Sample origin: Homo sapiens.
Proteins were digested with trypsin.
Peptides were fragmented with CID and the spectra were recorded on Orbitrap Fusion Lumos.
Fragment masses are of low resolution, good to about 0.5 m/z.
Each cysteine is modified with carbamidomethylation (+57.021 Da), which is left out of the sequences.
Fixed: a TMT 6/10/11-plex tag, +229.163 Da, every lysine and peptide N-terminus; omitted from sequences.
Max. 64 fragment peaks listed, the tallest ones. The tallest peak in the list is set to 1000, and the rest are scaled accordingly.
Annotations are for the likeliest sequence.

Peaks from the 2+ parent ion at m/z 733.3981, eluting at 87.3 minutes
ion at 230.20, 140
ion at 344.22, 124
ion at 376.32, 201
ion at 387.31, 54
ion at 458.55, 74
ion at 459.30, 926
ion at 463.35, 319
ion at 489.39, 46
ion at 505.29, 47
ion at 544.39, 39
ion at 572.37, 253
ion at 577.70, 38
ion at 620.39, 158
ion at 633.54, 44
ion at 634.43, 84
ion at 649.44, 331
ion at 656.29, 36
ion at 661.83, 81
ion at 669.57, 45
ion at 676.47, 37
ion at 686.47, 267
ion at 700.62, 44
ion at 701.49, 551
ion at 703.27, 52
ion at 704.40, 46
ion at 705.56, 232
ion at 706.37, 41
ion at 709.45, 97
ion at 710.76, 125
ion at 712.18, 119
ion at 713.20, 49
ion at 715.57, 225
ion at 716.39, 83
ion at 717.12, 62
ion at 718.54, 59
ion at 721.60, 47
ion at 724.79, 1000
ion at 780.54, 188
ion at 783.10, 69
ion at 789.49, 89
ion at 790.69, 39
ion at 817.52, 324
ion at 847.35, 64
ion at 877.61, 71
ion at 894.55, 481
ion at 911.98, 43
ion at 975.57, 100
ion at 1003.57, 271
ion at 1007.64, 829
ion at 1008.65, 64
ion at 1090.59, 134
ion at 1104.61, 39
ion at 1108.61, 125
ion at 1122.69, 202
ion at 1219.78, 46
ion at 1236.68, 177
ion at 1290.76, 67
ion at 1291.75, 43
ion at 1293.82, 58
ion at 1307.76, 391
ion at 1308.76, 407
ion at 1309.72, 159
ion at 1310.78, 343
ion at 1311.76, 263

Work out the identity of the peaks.
* 344.22 = b(1)
* 376.32 = y(1)
* 459.30 = b(2)
* 463.35 = y(2)
* 544.39 = a(3)
* 572.37 = b(3)
* 649.44 = y(3)
* 686.47 = b(4)
* 724.79 = precursor-H2O++
* 780.54 = y(4)
* 789.49 = a(5)
* 817.52 = b(5)
* 877.61 = y(5)-NH3
* 894.55 = y(5)
* 975.57 = a(6)
* 1003.57 = b(6)
* 1007.64 = y(6)
* 1008.65 = y(6) isotope
* 1090.59 = b(7)
* 1104.61 = y(7)-H2O
* 1122.69 = y(7)

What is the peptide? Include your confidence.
{"NDINMWSK": 0.99}

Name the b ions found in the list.
b1, b2, b3, b4, b5, b6 and b7.